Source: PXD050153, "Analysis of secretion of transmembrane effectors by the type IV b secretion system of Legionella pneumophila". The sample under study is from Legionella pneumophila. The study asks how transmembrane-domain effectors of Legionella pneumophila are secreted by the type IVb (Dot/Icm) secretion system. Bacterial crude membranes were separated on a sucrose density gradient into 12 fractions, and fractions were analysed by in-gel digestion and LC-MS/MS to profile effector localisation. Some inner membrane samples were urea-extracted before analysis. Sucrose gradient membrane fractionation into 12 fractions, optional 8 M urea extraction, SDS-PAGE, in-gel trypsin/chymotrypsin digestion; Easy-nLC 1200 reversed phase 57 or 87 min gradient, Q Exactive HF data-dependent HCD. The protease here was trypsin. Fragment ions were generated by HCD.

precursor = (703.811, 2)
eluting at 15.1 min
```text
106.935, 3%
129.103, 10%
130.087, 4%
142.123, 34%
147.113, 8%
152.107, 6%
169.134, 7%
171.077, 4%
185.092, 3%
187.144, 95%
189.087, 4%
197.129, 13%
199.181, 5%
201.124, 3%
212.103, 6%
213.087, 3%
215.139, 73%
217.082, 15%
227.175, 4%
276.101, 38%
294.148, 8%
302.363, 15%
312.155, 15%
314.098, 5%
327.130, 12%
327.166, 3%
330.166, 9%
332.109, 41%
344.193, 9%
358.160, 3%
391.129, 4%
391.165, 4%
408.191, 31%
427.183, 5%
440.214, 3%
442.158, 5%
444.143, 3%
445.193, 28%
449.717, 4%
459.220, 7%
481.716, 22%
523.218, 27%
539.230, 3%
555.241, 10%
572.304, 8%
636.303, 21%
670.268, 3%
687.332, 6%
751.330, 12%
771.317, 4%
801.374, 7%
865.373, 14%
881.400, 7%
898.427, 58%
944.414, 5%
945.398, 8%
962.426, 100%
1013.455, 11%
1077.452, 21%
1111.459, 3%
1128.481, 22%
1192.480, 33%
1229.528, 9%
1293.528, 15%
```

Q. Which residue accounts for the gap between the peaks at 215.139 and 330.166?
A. The spacing comes out at 115.027. That corresponds to aspartate (D), residue mass 115.027.

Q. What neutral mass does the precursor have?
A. Neutral mass = 2 × (m/z − 1.00728) = 1405.607 Da.

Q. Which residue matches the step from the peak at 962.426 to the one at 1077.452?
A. Between the peaks lies a gap of 115.026, matching aspartate (D), for which the residue mass is 115.027.

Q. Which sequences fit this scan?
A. ITDDPNDLDNM(+15.99)K
Posterior probability: 99%

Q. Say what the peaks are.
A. 129.103 -> y1-H2O, 130.087 -> y1-NH3, 147.113 -> y1, 185.092 -> internal DP-CO, 187.144 -> a2, 189.087 -> internal TD-CO, 197.129 -> b2-H2O, 212.103 -> internal PN, 213.087 -> internal DP, 215.139 -> b2, 217.082 -> internal TD, 294.148 -> y2, 312.155 -> b3-H2O, 314.098 -> internal TDD-H2O, 327.130 -> internal DPN, 330.166 -> b3, 332.109 -> internal TDD, 344.193 -> y3-CH4SO, 391.165 -> y3-NH3, 408.191 -> y3, 427.183 -> b4-H2O, 440.214 -> internal PNDL, 442.158 -> internal DDPN, 445.193 -> b4, 449.717 -> y8-CH4SO(2+), 459.220 -> y4-CH4SO, 481.716 -> y8(2+), 523.218 -> y4, 539.230 -> y9(2+), 555.241 -> internal PNDLD, 572.304 -> y5-CH4SO, 636.303 -> y5, 687.332 -> y6-CH4SO, 751.330 -> y6, 771.317 -> b7, 801.374 -> y7-CH4SO, 865.373 -> y7, 898.427 -> y8-CH4SO, 944.414 -> y8-H2O, 945.398 -> y8-NH3, 962.426 -> y8, 1013.455 -> y9-CH4SO, 1077.452 -> y9, 1128.481 -> y10-CH4SO, 1192.480 -> y10, 1229.528 -> y11-CH4SO, 1293.528 -> y11